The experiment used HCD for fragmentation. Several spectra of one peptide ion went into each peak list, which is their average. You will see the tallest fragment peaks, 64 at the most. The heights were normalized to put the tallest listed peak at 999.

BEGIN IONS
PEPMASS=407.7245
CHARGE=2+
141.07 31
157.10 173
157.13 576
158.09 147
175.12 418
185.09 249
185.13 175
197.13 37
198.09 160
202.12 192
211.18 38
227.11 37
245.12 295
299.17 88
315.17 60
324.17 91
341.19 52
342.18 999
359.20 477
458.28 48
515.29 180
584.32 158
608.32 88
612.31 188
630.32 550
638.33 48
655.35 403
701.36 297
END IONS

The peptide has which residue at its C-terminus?
The residue is arginine (R).

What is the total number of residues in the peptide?
8 amino acid residues.

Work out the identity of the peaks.
175.12 y1 +R
359.20 y3 +PS
515.29 y5 +GV
630.32 y6 +S[+27.9949]
701.36 y7 +A
185.13 b2 +LA
158.09 y1-NH3
245.12 y2-NH3
341.19 y3-H2O
342.18 y3-NH3
612.31 y6-H2O
157.13 a2
157.10 internal-GV
185.09 internal-PS
197.13 internal-VP

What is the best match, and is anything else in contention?
LAS[+27.9949]GVPSR
Conf.: confident

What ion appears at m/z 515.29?
m/z 515.29 represents y5, namely the last 5 residues (GVPSR), charge 1+.

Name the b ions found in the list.
b2.